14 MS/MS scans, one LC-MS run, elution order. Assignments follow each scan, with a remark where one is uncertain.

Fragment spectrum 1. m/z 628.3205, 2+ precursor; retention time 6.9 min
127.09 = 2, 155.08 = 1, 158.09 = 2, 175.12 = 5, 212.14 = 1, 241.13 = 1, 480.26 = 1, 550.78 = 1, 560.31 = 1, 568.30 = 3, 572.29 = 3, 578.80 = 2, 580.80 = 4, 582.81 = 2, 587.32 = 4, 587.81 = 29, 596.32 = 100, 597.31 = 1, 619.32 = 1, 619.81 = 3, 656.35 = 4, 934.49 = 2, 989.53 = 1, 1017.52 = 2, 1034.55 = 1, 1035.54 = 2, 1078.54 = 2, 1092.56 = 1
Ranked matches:
* GPGGPR[Methyl]GGLGGGM[Oxidation]R [35%]
Annotated peaks: a2 = 127.09, b2 = 155.08, y1-NH3 = 158.09, y1 = 175.12, p-CH4SO 2+ = 596.32, p-H2O 2+ = 619.32, p-NH3 2+ = 619.81, y8-CH4SO = 656.35, b12 = 934.49, b13-CH4SO = 1017.52

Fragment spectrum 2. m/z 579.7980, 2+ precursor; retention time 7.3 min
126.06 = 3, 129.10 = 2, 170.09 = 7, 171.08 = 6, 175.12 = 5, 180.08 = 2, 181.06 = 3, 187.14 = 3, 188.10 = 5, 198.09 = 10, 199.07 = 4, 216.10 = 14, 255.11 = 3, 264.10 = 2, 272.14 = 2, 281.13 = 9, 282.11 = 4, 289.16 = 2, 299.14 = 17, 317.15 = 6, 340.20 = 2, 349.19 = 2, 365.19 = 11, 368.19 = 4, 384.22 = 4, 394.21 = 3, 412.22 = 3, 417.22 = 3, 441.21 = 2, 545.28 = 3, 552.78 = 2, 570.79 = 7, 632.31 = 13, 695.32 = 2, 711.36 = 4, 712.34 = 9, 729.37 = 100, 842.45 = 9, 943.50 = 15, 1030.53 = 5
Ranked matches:
* QSTLPSQQNR [99%]
Mods: none; Calculated monoisotopic mass: 1157.5789 Da; Bonds covered: 9 of 9; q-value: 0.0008
Annotated peaks: y1 = 175.12, a2 = 188.10, b2-H2O = 198.09, b2-NH3 = 199.07, b2 = 216.10, y2-NH3 = 272.14, y2 = 289.16, b3-H2O = 299.14, b3 = 317.15, y6 2+ = 365.19, b4-H2O = 412.22, y3 = 417.22, internal-PSQQ = 441.21, y4 = 545.28, p-H2O 2+ = 570.79, y5 = 632.31, y6-H2O = 711.36, y6-NH3 = 712.34, y6 = 729.37, y7 = 842.45, y8 = 943.50, y9 = 1030.53

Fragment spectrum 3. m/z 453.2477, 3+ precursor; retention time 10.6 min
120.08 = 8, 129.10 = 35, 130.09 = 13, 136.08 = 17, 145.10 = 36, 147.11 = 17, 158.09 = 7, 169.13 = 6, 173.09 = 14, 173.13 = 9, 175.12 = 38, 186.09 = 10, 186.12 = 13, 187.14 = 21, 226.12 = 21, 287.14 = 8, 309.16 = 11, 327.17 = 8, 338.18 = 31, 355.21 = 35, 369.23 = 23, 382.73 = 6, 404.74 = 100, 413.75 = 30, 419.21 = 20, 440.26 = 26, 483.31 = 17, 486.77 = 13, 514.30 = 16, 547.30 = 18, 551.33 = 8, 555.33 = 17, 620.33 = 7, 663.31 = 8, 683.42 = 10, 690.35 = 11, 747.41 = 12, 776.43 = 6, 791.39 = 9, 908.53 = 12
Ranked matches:
* KTANVPQTVPM[Oxidation]R [50%]
Annotated peaks: y1-NH3 = 158.09, y1 = 175.12, y3-CH4SO = 355.21, y3 = 419.21, b5 = 514.30, y5-CH4SO = 555.33

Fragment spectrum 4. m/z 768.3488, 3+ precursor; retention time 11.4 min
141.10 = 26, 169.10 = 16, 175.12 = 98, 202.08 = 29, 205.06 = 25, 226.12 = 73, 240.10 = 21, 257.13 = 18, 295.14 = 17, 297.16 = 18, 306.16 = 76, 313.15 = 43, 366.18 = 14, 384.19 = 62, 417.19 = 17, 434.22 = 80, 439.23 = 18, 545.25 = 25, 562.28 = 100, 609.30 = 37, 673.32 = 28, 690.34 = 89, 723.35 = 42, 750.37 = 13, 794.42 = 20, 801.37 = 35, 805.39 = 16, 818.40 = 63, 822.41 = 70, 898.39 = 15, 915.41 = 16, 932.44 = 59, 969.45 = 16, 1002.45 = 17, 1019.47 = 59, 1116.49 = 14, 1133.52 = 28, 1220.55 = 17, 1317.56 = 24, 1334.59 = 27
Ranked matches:
* APQSPQGGVM[Oxidation]GGSNSNQQQQMR [99%]
Mods: oxidation on M10; Calculated monoisotopic mass: 2302.0179 Da; Bonds covered: 17 of 21; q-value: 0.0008
Annotated peaks: a2 = 141.10, b2 = 169.10, y1 = 175.12, internal-SN = 202.08, internal-M[Oxidation]G = 205.06, internal-PQ = 226.12, internal-QQ = 257.13, internal-PQS-H2O = 295.14, b3 = 297.16, y2 = 306.16, internal-PQS = 313.15, b4-H2O = 366.18, b4 = 384.19, y3-NH3 = 417.19, y3 = 434.22, internal-PQGGV = 439.23, y4-NH3 = 545.25, y4 = 562.28, b6 = 609.30, y5-NH3 = 673.32, y5 = 690.34, b8 = 723.35, a9 = 794.42, y6-NH3 = 801.37, b9-NH3 = 805.39, y6 = 818.40, b9 = 822.41, y7-NH3 = 915.41, y7 = 932.44, b10 = 969.45, y8-NH3 = 1002.45, y8 = 1019.47, y9 = 1133.52, y10 = 1220.55, y12-NH3 = 1317.56, y12 = 1334.59

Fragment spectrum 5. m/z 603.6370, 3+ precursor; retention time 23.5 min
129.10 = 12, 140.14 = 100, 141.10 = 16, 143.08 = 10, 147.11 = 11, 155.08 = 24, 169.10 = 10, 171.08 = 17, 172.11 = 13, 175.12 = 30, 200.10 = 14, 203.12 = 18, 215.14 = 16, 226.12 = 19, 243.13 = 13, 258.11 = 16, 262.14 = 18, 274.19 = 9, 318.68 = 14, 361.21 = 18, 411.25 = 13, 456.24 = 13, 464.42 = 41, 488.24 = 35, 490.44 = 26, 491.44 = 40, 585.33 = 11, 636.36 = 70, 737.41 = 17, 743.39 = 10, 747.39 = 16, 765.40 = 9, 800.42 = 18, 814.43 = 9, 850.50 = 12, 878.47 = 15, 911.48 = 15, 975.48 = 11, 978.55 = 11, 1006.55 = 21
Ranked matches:
* QAS[Formyl]TDAGTAGALTPQHVR [15%]
* [Formyl]-QASTDAGTAGALTPQHVR [10%]
* QAST[Formyl]DAGTAGALTPQHVR [5%]
* QASTDAGT[Formyl]AGALTPQHVR [5%]
Annotated peaks for the first candidate: a2 = 172.11, y1 = 175.12, b2 = 200.10, y2 = 274.19, y5 2+ = 318.68, y3 = 411.25, y5 = 636.36, y6 = 737.41, y7 = 850.50, y9 = 978.55

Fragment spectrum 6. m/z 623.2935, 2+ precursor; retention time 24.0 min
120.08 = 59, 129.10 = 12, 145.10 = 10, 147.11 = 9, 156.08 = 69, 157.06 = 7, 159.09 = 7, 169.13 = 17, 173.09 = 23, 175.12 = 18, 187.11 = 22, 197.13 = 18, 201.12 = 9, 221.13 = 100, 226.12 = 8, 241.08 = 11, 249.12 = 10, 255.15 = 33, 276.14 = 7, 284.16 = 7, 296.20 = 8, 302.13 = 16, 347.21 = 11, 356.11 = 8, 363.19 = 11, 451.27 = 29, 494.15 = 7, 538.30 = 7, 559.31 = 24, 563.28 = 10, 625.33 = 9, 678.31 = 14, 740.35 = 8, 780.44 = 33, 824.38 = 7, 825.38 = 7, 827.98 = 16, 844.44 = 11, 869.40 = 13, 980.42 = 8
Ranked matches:
* TFQEDSSPVVH [99%]
Mods: none; Calculated monoisotopic mass: 1244.5673 Da; Bonds covered: 8 of 10; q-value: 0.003
Annotated peaks: immonium F = 120.08, y1 = 156.08, internal-PV-CO = 169.13, internal-PV = 197.13, a2 = 221.13, b2 = 249.12, y2 = 255.15, internal-FQ = 276.14, internal-SPV = 284.16, internal-PVV = 296.20, y4 = 451.27, y5 = 538.30, y6 = 625.33, y7 = 740.35, y8 = 869.40

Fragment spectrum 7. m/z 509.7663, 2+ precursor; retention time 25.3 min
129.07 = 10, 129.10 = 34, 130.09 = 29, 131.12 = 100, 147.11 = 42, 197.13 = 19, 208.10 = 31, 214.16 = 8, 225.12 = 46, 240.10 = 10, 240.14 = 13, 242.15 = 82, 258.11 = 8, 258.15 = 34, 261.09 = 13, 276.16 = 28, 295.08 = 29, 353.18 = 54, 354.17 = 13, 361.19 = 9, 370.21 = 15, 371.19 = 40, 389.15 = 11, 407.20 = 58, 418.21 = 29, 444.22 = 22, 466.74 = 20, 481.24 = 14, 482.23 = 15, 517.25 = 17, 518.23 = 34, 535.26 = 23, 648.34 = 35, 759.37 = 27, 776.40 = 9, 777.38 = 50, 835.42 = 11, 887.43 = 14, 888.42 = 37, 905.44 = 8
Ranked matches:
* LQQ[Deamidated]LQMEK [99%]
Mods: deamidation on Q3; Calculated monoisotopic mass: 1017.5165 Da; Bonds covered: 7 of 7; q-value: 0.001
Annotated peaks: y1-H2O = 129.10, y1-NH3 = 130.09, y1 = 147.11, a2 = 214.16, b2-NH3 = 225.12, b2 = 242.15, internal-QQ[Deamidated] = 258.11, y2-H2O = 258.15, internal-ME = 261.09, y2 = 276.16, b3-H2O = 353.18, b3-NH3 = 354.17, b3 = 371.19, internal-QME = 389.15, y3 = 407.20, y7-H2O 2+ = 444.22, y4-H2O = 517.25, y4-NH3 = 518.23, y4 = 535.26, y5 = 648.34, y6-H2O = 759.37, y6 = 777.38, y7-H2O = 887.43, y7-NH3 = 888.42, y7 = 905.44

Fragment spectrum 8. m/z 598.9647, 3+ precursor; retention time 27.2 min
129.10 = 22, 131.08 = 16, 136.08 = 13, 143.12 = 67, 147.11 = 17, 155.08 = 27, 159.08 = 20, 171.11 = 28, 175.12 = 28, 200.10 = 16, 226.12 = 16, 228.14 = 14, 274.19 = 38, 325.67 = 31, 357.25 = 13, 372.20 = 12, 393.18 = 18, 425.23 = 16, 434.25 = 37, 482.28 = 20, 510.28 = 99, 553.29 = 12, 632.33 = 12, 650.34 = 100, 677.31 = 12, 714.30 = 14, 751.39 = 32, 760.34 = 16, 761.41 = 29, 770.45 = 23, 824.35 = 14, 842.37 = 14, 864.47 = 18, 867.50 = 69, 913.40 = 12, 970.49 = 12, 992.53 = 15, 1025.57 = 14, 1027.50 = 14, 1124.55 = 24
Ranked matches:
* R[Dimethyl]GGPGGPPGPLM[Oxidation]EQMGGR [30%]
Annotated peaks: y1 = 175.12, b9-H2O 2+ = 372.20, a6 = 482.28, b6 = 510.28, y6 = 677.31, y7-CH4SO = 760.34, b9 = 761.41, y7 = 824.35, y9-CH4SO = 970.49, y10-CH4SO = 1027.50, y11-CH4SO = 1124.55

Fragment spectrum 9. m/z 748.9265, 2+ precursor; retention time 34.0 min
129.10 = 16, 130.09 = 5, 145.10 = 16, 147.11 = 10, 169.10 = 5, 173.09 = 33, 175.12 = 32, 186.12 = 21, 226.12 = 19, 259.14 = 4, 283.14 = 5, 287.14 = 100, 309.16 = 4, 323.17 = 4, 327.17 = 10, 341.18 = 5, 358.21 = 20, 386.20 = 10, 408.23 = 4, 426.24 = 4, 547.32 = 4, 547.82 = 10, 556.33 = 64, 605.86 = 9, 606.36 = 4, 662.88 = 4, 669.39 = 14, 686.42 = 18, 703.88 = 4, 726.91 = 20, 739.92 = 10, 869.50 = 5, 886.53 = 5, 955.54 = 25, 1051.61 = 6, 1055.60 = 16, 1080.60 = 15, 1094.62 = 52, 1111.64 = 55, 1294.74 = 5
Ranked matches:
* TANVPQTVPMR[Methyl]LR [85%]
Mods: methylation on R11; Calculated monoisotopic mass: 1495.8293 Da; Bonds covered: 6 of 12; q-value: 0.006
Annotated peaks: a2 = 145.10, b2 = 173.09, y1 = 175.12, internal-PQ = 226.12, a3 = 259.14, b3 = 287.14, internal-PQT-H2O = 309.16, internal-PQT = 327.17, a4 = 358.21, b4 = 386.20, internal-VPQT = 426.24, y9-H2O 2+ = 547.32, y9-NH3 2+ = 547.82, y9 2+ = 556.33, y10 2+ = 605.86, y11 2+ = 662.88, y5-NH3 = 669.39, y5 = 686.42, p-H2O 2+ = 739.92, y7-NH3 = 869.50, y7 = 886.53, y9-NH3 = 1094.62, y9 = 1111.64

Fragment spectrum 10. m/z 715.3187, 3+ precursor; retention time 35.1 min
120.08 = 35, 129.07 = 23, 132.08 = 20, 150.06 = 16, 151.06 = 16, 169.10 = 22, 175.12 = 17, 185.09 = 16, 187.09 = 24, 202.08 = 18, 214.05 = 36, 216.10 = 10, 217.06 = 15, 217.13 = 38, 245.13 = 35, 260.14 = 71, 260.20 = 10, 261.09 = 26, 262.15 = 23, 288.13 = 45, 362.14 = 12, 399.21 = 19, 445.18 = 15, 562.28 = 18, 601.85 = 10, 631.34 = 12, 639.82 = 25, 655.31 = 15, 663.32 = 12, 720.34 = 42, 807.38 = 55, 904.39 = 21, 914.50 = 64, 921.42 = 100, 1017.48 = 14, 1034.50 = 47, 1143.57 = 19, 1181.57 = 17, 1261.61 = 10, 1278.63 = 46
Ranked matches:
* [Formyl]-TMTTNSSDPFLNSGTYHSR [85%]
Mods: formylation on the N-terminus; Calculated monoisotopic mass: 2142.9276 Da; Bonds covered: 13 of 18; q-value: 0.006
Annotated peaks: immonium F = 120.08, y1 = 175.12, internal-NS = 202.08, internal-TN = 216.10, internal-PF-CO = 217.13, internal-PF = 245.13, b2 = 261.09, y2 = 262.15, b3 = 362.14, y3 = 399.21, b4-H2O = 445.18, y4 = 562.28, y11 2+ = 639.82, y5 = 663.32, y6 = 720.34, y7 = 807.38, y8-NH3 = 904.39, y8 = 921.42, y9-NH3 = 1017.48, y9 = 1034.50, y10 = 1181.57, y11-NH3 = 1261.61, y11 = 1278.63

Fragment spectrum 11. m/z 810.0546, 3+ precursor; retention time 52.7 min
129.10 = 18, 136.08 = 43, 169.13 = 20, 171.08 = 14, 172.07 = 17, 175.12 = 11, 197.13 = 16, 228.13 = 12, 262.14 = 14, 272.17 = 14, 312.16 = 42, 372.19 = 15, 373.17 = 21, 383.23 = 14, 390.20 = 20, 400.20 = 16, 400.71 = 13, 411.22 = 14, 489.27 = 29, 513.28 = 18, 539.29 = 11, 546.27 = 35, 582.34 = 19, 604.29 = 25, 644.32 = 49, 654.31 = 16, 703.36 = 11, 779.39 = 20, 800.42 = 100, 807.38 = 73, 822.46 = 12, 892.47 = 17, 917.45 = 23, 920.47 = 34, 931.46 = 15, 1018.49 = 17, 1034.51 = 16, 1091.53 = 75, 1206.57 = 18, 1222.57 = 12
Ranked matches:
* PTLEQDGGTQNPVSSPGMSQELR [55%]
Annotated peaks: y1 = 175.12, y10 2+ = 546.27, y12 2+ = 644.32, y15-NH3 2+ = 807.38, y8 = 917.45, y10 = 1091.53

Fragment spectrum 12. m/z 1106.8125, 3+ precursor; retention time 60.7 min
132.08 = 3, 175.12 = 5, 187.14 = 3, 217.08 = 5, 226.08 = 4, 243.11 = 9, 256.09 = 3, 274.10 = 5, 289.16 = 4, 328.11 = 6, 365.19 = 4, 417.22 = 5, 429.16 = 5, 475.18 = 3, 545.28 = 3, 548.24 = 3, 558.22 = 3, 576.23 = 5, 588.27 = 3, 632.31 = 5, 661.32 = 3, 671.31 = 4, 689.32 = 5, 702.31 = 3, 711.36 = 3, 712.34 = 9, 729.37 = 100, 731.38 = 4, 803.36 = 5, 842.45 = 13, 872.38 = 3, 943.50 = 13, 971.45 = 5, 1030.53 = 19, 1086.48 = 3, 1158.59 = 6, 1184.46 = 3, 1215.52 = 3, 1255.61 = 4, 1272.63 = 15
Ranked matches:
* TPDDFLNS[Phospho]VDEMDTGDTINQSTLPSQQNR [95%]
Mods: phosphorylation on S8; Calculated monoisotopic mass: 3317.4031 Da; Bonds covered: 16 of 28; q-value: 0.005
Annotated peaks: y1 = 175.12, internal-DT = 217.08, internal-NQ = 243.11, internal-DTG-H2O = 256.09, internal-DTG = 274.10, y2 = 289.16, internal-PDD = 328.11, y6 2+ = 365.19, y3 = 417.22, b4 = 429.16, internal-PDDF = 475.18, y4 = 545.28, a5 = 548.24, b5-H2O = 558.22, b5 = 576.23, internal-PDDFL = 588.27, y5 = 632.31, a6 = 661.32, b6-H2O = 671.31, b6 = 689.32, internal-PDDFLN = 702.31, y6-H2O = 711.36, y6-NH3 = 712.34, y6 = 729.37, b7 = 803.36, y7 = 842.45, b8-H3PO4 = 872.38, y8 = 943.50, b9-H3PO4 = 971.45, y9 = 1030.53, b10-H3PO4 = 1086.48, y10 = 1158.59, b10 = 1184.46, b11-H3PO4 = 1215.52, y11-NH3 = 1255.61, y11 = 1272.63

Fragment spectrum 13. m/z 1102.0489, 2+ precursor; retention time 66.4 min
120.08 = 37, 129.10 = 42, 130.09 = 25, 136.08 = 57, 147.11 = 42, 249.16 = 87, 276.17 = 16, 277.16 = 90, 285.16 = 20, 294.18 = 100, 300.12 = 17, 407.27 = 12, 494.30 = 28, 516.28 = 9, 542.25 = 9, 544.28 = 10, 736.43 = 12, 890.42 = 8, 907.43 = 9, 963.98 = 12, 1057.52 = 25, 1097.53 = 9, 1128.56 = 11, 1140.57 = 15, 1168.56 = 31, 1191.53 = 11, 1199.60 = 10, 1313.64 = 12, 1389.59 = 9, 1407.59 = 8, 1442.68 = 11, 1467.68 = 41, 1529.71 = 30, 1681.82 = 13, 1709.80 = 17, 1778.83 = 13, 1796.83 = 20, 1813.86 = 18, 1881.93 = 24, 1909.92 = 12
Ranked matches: no peptide assigned

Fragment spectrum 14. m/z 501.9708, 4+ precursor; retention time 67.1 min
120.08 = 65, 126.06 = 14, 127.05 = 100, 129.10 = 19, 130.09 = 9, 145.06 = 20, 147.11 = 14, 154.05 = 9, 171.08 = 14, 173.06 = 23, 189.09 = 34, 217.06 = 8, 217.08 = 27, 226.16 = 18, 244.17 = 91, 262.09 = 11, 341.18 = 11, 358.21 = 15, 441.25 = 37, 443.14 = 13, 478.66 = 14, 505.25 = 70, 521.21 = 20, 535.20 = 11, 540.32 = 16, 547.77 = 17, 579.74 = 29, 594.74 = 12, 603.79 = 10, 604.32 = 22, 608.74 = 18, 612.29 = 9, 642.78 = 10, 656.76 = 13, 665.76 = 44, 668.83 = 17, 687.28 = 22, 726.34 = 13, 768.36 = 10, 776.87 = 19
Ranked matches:
* GDSETDLEALFNAVM[Oxidation]NPK and a calcium ion in place of two protons (+37.947 Da), position not fixed by the fragments [40%]
Annotated peaks: immonium F = 120.08, y1-H2O = 129.10, y1-NH3 = 130.09, a2 = 145.06, y1 = 147.11, b2 = 173.06, y2-H2O = 226.16, y2 = 244.17, y3-NH3 = 341.18, y3 = 358.21, y4-CH4SO = 441.25, y4 = 505.25, y5-CH4SO = 540.32, y5 = 604.32

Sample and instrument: Species sampled: Homo sapiens. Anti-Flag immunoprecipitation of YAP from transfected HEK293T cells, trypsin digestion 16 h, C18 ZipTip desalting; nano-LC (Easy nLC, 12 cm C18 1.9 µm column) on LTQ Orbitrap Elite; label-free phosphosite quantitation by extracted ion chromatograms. Sample details: strain: HEK293T; material: cells; genotype: Flag-YAP with HA-TAK1 overexpression; extract: anti-Flag immunoprecipitate (YAP). The protease here was trypsin. Spectra from LTQ Orbitrap Elite, fragmentation method HCD.